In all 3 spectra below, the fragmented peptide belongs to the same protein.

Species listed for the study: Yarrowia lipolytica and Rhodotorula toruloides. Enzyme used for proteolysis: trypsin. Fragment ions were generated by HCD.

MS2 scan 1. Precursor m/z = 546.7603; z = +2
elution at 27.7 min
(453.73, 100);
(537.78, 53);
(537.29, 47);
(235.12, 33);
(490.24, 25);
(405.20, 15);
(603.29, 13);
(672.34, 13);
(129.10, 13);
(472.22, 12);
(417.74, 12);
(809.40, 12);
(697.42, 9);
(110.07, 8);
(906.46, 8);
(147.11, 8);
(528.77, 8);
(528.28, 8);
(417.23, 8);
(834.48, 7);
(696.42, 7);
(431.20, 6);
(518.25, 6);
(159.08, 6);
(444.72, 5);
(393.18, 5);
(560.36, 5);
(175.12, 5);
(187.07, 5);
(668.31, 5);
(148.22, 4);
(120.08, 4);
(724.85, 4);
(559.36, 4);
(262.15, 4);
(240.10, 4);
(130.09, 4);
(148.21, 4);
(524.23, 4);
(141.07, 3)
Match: GEPHTVPC(nem)K (confident)
Interpreted peaks: 110.07 imm. H | 129.10 y1-H2O | 130.09 y1-NH3 | 147.11 y1 | 159.08 a2 | 187.07 b2 | 235.12 PH internal | 405.20 y6++ | 444.72 y7-H2O++ | 453.73 y7++ | 472.22 y3 | 518.25 y8++ | 603.29 b6-H2O | 672.34 y5 | 809.40 y6 | 906.46 y7

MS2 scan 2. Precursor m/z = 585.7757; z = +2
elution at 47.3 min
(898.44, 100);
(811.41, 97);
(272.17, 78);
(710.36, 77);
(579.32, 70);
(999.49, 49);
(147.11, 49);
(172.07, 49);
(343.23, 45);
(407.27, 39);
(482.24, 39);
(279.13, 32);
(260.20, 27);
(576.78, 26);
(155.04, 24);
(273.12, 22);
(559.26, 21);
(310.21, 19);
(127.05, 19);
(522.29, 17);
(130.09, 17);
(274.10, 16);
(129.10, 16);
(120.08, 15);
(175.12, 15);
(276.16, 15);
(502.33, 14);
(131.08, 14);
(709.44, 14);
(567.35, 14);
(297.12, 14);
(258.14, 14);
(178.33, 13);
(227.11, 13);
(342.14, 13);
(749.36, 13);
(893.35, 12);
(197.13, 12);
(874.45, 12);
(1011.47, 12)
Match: GNTSTMGN(deam)FIK (confident)
Interpreted peaks: 120.08 imm. F | 129.10 y1-H2O | 130.09 y1-NH3 | 147.11 y1 | 155.04 b2-NH3 | 172.07 b2 | 260.20 y2 | 273.12 b3 | 342.14 b4-H2O | 407.27 y3 | 522.29 y4 | 576.78 precursor-H2O++ | 579.32 y5 | 710.36 y6 | 811.41 y7 | 893.35 b9-H2O | 898.44 y8 | 999.49 y9

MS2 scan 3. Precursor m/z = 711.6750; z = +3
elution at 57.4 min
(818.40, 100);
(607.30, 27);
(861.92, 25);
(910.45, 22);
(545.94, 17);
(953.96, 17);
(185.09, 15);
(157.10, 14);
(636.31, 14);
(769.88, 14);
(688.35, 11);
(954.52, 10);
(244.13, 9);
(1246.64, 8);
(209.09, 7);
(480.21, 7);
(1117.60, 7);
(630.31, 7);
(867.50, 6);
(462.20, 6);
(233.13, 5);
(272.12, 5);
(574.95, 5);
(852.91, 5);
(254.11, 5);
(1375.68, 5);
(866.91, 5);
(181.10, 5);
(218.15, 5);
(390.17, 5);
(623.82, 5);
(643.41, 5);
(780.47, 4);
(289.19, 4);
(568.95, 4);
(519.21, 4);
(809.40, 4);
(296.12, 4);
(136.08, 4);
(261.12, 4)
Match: EPSPSPYEEYSSHLQLAAK (confident)
Interpreted peaks: 136.08 imm. Y | 157.10 PS-CO internal | 185.09 PS internal | 209.09 b2-H2O | 218.15 y2 | 233.13 PY-CO internal | 254.11 SPS-H2O internal | 261.12 PY internal | 272.12 SPS internal | 289.19 y3 | 296.12 b3-H2O | 390.17 PYE internal | 480.21 b5-H2O | 519.21 PYEE internal | 607.30 y16+++ | 623.82 y11++ | 636.31 y17+++ | 643.41 y6 | 688.35 y12++ | 769.88 y13++ | 780.47 y7 | 809.40 y14-H2O++ | 818.40 y14++ | 852.91 y15-H2O++ | 861.92 y15++ | 867.50 y8 | 910.45 y16++ | 953.96 y17++ | 1117.60 y10 | 1246.64 y11 | 1375.68 y12

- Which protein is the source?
  Small ribosomal subunit protein uS5 (FGENESH: predicted gene_3.548, A0A061AXW8, Rhodotorula toruloides).

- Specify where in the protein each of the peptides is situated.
  GEPHTVPCK (152-160), GNTSTMGNFIK (205-215), EPSPSPYEEYSSHLQLAAK (237-255).

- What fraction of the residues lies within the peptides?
  39 of 258 residues (15%).